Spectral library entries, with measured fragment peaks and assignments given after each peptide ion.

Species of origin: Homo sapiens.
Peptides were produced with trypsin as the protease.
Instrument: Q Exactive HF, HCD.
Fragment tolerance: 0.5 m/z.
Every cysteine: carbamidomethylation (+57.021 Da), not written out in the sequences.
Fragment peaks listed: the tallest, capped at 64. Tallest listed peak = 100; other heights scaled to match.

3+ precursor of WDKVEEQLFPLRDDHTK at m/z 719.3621
120.30 14
129.08 100 y1-H2O
130.06 39
147.08 29 y1
158.07 18
159.14 84 W immonium
170.08 21
199.18 15
214.17 17
226.14 19
227.19 22
229.12 16
230.06 14
242.24 16
244.17 19
248.27 27 y2
253.18 15
257.21 14
258.20 14
260.23 16
262.17 14
285.13 17
331.24 14
361.29 14
367.15 24 y3-H2O
368.28 16
369.17 19
371.20 14
385.24 23 y3
387.19 22
389.18 25
413.17 26 b3-NH3
482.17 17
483.08 17
491.44 21 y8^2
497.31 16
500.23 20 y4
561.29 16
584.41 16
591.28 99 b14^3
597.21 28 y5-H2O
604.21 17
611.43 14
613.32 15
655.42 37
670.31 14
671.15 19
710.60 21
741.45 21
791.16 15
796.87 15
805.55 24 y13-H2O^2
814.51 23 y13^2
853.36 31
855.46 18
864.14 39 y14^2
928.13 17 y15^2
964.51 25 y8-NH3
981.48 72 y8
982.63 35 y8 iso1
985.57 21 y16^2
1128.54 32 y9
1129.63 23 y9 iso1
1243.55 34
Assignment confidence: 0.99

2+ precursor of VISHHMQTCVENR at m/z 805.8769
164.07 12
165.07 15
175.14 12 y1
179.16 7
185.21 16 a2
197.18 18
225.12 16
269.10 14
275.20 12
277.30 7
289.16 21 y2
305.24 9
344.22 15
362.23 12
366.11 8
388.16 7
409.35 17 a4
419.29 9 b4-H2O
437.25 13 b4
493.34 8
517.32 11 y4
533.18 9
541.62 8
546.24 22 a5
574.41 17 b5
587.80 32 y9^2
588.55 9
595.59 12
635.24 9
638.81 13
643.37 10
648.06 7
649.48 10
656.21 19 y10^2
657.29 7
659.50 8
660.40 7
673.17 7
677.34 27 y5
678.36 9 y5 iso1
685.63 7
691.97 7
699.61 25
705.36 10 b6
714.20 9
741.38 23
742.40 17
757.15 8
761.52 11
778.29 25 y6
779.31 7 y6 iso1
787.47 10
788.34 11
889.16 11
906.37 47 y7
907.34 13 y7 iso1
1020.48 8
1037.47 100 y8
1038.52 34 y8 iso1
1157.51 9 y9-NH3
1174.52 75 y9
1175.48 34 y9 iso1
1311.62 8 y10
1398.58 16 y11
Assignment confidence: 0.99

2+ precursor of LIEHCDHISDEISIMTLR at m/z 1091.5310
129.12 14
175.07 26 y1
183.15 18
199.14 24 a2
211.16 11
227.16 28 b2
239.22 14
240.23 12
258.12 15
267.21 16
298.14 14
300.26 28
311.20 12
326.27 20
341.23 15
367.18 13
371.27 12 y3-H2O
380.19 16
381.15 14
384.20 14
395.00 12
413.14 34
416.33 15
426.18 37
427.16 16
444.31 32
465.26 15 a4
470.25 13
493.25 13 b4
497.37 13
512.25 16
529.38 28
538.33 12
539.29 37 y9^2
557.21 31
625.37 16 a5
642.39 26
652.45 15
670.48 13
679.29 14
720.31 15 y6
728.37 17
768.36 18 b6
811.51 14
825.47 61
826.41 12
877.43 12 a7
905.43 17 b7
910.46 12
954.38 11
962.54 30 y8
1018.42 15 b8
1027.56 16
1077.44 17 y9 or a9
1148.50 12
1164.59 53 y10
1165.66 19 y10 iso1
1276.58 15
1277.69 39 y11
1294.60 100
1295.67 19
1407.64 30
1414.72 43 y12
1415.70 12 y12 iso1
Assignment confidence: 0.99